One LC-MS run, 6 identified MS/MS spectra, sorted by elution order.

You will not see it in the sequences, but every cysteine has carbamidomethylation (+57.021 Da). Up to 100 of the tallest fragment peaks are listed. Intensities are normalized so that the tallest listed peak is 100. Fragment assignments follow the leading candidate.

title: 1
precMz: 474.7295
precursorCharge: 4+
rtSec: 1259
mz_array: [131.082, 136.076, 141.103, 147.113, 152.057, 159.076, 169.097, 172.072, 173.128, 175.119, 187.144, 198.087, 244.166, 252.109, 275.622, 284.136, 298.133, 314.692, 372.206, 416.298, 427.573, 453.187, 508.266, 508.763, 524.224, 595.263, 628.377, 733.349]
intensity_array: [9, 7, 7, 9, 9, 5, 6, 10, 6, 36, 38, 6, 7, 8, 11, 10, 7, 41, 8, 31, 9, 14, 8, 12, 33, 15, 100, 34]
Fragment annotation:
175.119: y1+ +R
416.298: y3+ +LK
628.377: y5+ +PD
314.692: y5++
372.206: y6++ +D
508.266: y9++ +GNT
453.187: b4+
524.224: b5+ +A
595.263: b6+ +A
298.133: b6++
131.082: SA-CO internal
159.076: SA internal
172.072: GN internal
252.109: NH internal
Match: SNHNAAQSAGNTDPDLKR
Confidence in the match: highly likely

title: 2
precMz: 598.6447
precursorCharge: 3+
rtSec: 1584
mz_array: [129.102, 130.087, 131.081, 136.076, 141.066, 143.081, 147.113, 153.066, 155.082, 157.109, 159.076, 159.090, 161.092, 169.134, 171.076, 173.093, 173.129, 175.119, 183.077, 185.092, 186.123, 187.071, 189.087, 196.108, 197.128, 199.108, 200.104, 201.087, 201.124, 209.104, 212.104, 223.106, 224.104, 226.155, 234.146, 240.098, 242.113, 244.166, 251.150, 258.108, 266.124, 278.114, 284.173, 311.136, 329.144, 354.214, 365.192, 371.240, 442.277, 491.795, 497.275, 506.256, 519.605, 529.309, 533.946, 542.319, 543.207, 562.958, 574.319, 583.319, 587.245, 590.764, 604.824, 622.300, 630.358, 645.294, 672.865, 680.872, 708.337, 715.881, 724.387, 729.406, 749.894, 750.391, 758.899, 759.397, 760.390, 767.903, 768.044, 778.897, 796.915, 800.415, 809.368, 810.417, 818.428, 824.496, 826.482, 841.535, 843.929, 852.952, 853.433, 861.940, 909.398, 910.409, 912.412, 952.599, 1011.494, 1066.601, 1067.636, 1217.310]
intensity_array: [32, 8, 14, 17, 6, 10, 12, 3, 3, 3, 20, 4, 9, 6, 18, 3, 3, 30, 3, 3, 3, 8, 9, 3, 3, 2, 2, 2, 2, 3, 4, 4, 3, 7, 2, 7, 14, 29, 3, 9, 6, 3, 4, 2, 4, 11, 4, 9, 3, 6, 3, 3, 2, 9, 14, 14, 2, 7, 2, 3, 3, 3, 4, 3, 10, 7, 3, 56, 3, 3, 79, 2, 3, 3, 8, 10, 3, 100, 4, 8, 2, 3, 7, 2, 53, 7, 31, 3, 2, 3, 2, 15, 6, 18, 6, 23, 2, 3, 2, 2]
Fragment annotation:
175.119: y1+ +R
371.240: y3+ +PV
186.123: y3++
442.277: y4+ +A
529.309: y5+ +S
630.358: y6+ +T
826.482: y8+ +PV
491.795: y9++ +R
542.319: y10++ +T
680.872: y12++ +YN
724.387: y13++ +S
767.903: y14++ +S
818.428: y15++ +T
861.940: y16++ +S
159.076: b2+ +AS
157.109: y1-H2O+
354.214: y3-NH3+
1066.601: y10-NH3+
715.881: y13-NH3++
758.899: y14-H2O++
759.397: y14-NH3++
853.433: y16-NH3++
141.066: b2-H2O+
242.113: b3-H2O+
329.144: b4-H2O+
131.081: a2+
161.092: ST-CO internal
169.134: PV-CO internal
171.076: ST-H2O internal
173.129: VT-CO internal
189.087: ST internal
197.128: PV internal
201.124: VT internal
278.114: YN internal
136.076: imm. Y
Match: ASTSSYNTRPVTSAPVR
Confidence in the match: almost certain

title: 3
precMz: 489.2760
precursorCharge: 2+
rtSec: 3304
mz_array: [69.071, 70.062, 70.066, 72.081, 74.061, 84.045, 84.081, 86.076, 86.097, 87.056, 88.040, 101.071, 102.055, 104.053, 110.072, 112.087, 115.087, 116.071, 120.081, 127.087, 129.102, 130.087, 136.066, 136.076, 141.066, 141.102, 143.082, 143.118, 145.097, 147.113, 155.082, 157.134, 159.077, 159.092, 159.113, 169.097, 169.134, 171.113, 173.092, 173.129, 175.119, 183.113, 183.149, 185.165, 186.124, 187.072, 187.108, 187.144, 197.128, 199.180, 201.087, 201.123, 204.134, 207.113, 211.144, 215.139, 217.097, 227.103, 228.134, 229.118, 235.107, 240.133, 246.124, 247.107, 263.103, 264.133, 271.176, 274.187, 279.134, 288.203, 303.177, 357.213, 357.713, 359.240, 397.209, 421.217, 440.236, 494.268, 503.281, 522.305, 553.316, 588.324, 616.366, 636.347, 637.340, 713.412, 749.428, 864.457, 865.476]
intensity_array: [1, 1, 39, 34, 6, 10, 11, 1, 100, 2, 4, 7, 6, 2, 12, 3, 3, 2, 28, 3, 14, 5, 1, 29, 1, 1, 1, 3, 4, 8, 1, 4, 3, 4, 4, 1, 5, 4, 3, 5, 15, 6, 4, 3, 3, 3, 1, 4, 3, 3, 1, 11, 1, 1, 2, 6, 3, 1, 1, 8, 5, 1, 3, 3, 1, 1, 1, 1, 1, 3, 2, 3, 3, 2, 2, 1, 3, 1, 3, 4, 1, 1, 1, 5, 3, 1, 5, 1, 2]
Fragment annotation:
175.119: y1+ +R
288.203: y2+ +I
359.240: y3+ +A
522.305: y4+ +Y
636.347: y5+ +N
749.428: y6+ +L
864.457: y7+ +D
229.118: b2+ +LD
271.176: y2-NH3+
201.123: a2+
86.097: imm. L/I
87.056: imm. N
88.040: imm. D
112.087: imm. R-NH3
136.076: imm. Y
Match: LDLNYAIR
Confidence in the match: almost certain

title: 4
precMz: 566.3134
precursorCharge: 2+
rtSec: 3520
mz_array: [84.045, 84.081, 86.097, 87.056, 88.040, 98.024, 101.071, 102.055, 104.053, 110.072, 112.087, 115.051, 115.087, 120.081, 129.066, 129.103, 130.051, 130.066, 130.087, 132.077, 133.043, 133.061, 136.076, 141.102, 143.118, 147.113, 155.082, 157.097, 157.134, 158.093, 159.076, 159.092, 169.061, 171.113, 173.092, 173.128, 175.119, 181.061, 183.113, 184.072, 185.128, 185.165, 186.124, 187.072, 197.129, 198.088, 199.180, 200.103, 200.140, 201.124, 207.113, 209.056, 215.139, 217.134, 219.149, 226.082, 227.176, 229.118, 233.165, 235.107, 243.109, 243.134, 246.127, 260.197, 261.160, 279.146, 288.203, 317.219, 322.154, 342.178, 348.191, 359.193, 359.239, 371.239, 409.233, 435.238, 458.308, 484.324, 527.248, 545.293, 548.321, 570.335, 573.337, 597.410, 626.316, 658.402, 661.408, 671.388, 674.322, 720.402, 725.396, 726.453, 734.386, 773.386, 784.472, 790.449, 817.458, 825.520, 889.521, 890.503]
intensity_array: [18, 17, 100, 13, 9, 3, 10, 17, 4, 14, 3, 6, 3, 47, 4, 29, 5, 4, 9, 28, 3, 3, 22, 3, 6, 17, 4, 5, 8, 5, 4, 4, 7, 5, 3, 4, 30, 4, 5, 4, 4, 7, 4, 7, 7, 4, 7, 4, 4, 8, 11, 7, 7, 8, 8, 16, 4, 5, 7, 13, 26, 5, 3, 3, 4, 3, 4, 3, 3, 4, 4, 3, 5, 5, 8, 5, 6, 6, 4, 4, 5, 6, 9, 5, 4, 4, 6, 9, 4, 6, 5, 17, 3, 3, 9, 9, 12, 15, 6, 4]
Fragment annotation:
175.119: y1+ +R
322.154: y2+ +M[+15.9949]
435.238: y3+ +L
548.321: y4+ +L
661.408: y5+ +L
790.449: y6+ +E
889.521: y7+ +V
243.109: b2+ +NQ
342.178: b3+ +V
158.093: y1-NH3+
371.239: y3-CH4SO+
484.324: y4-CH4SO+
597.410: y5-CH4SO+
726.453: y6-CH4SO+
825.520: y7-CH4SO+
226.082: b2-NH3+
87.056: a1+
84.045: imm. E-H2O
86.097: imm. L/I
101.071: imm. Q
102.055: imm. E
104.053: imm. M
112.087: imm. R-NH3
Match: NQVELLLM[+15.9949]R
Confidence in the match: almost certain

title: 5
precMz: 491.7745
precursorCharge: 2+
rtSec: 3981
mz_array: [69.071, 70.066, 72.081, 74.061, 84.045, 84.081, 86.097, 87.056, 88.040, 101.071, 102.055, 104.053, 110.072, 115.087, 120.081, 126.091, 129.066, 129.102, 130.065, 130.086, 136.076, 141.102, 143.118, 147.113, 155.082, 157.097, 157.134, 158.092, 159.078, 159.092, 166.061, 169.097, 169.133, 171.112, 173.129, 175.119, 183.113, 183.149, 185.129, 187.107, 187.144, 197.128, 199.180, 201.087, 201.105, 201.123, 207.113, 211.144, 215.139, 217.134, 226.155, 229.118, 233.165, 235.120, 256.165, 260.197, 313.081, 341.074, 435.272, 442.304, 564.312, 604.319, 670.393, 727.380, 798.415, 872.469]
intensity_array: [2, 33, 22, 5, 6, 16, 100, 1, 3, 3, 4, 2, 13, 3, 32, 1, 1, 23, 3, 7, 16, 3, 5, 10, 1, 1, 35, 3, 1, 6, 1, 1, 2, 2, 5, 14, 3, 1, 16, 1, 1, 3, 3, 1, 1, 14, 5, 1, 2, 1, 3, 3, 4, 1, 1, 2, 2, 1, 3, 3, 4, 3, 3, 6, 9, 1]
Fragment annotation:
175.119: y1+ +R
435.272: y3+ +FL
564.312: y4+ +E
727.380: y5+ +Y
798.415: y6+ +A
185.129: b2+ +AL
256.165: b3+ +A
158.092: y1-NH3+
157.134: a2+
84.045: imm. E-H2O
86.097: imm. L/I
102.055: imm. E
120.081: imm. F
136.076: imm. Y
Match: ALAYEFLR
Confidence in the match: almost certain

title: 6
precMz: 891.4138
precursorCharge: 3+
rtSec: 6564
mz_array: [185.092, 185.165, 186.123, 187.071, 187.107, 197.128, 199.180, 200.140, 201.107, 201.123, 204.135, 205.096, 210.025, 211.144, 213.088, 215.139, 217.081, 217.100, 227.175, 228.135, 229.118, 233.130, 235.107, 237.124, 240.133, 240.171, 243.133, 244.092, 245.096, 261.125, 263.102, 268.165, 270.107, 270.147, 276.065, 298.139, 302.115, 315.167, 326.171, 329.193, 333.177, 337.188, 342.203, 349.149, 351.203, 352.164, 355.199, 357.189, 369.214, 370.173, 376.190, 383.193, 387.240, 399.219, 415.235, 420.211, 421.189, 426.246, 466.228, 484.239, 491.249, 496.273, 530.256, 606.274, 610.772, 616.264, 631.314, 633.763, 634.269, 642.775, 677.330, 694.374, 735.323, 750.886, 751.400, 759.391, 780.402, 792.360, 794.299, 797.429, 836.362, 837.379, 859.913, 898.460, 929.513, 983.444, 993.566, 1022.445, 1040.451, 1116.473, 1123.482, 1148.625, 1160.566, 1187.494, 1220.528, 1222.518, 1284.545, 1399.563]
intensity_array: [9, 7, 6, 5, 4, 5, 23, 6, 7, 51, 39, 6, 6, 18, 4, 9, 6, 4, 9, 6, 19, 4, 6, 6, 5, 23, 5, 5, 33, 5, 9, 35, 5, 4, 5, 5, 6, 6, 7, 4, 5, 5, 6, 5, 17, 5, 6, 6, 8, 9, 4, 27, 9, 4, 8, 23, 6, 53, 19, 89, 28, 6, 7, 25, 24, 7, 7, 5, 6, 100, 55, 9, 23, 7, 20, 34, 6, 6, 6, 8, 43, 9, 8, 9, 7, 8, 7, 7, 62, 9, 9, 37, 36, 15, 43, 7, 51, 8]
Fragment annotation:
204.135: y2+ +GK
333.177: y3+ +E
420.211: y4+ +S
491.249: y5+ +A
606.274: y6+ +D
735.323: y7+ +E
836.362: y8+ +T
983.444: y9+ +F
1040.451: y10+ +G
1187.494: y11+ +M[+15.9949]
1284.545: y12+ +P
642.775: y12++
1399.563: y13+ +D
229.118: b2+ +DL
326.171: b3+ +P
383.193: b4+ +G
496.273: b5+ +I
186.123: y2-H2O+
187.107: y2-NH3+
315.167: y3-H2O+
237.124: y5-H2O++
1022.445: y10-H2O+
610.772: y12-CH4SO++
633.763: y12-H2O++
634.269: y12-NH3++
201.123: a2+
355.199: a4+
268.165: LPG internal
302.115: PM[+15.9949]G internal
352.164: GFF internal
369.214: PGIT internal
415.235: PLGF internal
484.239: PGITD internal
677.330: PLGFFD internal
Match: DLPGITDPLGFFDPM[+15.9949]GFTEDASEGK
Confidence in the match: almost certain

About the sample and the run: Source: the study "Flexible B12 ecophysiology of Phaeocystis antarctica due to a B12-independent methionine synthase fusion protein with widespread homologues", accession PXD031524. The biological material was derived from Phaeocystis antarctica. The peptides come from proteins digested with trypsin. Mass spectrometer: Q Exactive.